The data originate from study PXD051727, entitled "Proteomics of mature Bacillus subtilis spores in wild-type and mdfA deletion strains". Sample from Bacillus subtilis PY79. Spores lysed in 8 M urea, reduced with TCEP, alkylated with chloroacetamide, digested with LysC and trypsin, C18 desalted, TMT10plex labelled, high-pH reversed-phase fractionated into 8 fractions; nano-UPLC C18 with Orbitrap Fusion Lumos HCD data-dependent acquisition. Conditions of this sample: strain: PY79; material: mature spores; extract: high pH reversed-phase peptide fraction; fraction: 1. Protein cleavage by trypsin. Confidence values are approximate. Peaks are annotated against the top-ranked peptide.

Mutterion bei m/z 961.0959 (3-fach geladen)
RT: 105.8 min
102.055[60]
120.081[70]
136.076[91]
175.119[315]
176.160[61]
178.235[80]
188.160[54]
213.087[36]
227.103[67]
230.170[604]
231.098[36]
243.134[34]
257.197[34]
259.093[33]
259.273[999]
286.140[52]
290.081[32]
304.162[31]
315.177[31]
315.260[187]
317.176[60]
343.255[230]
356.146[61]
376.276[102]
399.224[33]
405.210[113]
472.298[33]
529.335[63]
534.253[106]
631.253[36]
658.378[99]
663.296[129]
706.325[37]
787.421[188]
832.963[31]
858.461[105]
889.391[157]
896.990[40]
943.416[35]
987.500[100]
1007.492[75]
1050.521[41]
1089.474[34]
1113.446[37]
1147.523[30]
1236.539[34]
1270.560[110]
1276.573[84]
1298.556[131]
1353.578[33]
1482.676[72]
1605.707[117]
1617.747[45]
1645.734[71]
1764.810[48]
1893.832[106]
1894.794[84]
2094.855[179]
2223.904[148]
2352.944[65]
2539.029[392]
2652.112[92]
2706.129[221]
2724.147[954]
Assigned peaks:
230.170: intact tag
2539.029: y20
175.119: y1
343.255: b1
787.421: b4
315.260: a1
2094.855: y17
889.391: y7
2223.904: y18
1298.556: b8
663.296: y5
405.210: y3
1270.560: a8
534.253: y4
858.461: b5
987.500: b6
658.378: b3
136.076: Imm-Y
1894.794: y15
1482.676: b10
1645.734: b11
120.081: Imm-F
227.103: internal PE
2352.944: y19
529.335: b2
356.146: internal PEE
102.055: Imm-E
1617.747: a11
213.087: internal ET-H2O
231.098: internal ET
1089.474: y9
1236.539: y10
259.093: internal EE
290.081: internal EC(cam)
304.162: y2
1147.523: b7
Interpretation: (tmt)-IWEEAEC(cam)EIAYFEAPEEETER, carrying a sodium ion in place of a proton (+21.982 Da) at an undetermined site
Assignment confidence: high
Could also be: n/a
Protein match: Surfactin synthase subunit 1 (srfAA, P27206) | Protein's organism: Bacillus subtilis | Neutral mass: 2880.266 Da